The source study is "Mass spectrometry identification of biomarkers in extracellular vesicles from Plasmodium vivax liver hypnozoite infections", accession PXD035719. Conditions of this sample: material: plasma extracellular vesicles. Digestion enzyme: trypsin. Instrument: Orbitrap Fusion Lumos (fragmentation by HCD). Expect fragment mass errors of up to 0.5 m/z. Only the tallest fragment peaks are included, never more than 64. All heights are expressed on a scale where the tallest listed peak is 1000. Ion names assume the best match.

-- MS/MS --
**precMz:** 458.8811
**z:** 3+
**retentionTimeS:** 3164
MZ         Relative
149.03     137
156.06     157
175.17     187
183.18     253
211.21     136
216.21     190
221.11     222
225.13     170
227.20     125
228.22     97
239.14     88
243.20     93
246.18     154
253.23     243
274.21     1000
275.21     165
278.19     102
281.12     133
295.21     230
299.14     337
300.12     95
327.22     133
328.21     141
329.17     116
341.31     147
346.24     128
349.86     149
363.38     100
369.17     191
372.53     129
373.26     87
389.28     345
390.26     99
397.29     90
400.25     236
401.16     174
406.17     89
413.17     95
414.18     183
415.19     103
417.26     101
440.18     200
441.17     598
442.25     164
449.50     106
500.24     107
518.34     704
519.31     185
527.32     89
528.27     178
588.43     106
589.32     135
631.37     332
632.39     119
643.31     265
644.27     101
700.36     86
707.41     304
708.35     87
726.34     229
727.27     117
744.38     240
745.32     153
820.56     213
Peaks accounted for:
y1 175.17
a2 225.13
b2 253.23
y2 274.21
y3 389.28
y3 M+1 390.26
b3 400.25
a4 or y4-H2O 500.24
y4 518.34
y4 M+1 519.31
b4 528.27
y5 631.37
y5 M+1 632.39
b5 643.31
b5 M+1 644.27
b6-H2O 726.34
b6-H2O M+1 727.27
b6 744.38
Peptide: DHFQDTLEDVR
Estimated confidence: very strong, 99%
Modifications: none
Precursor mass error: +0.2 ppm
Bond coverage: 9 of 10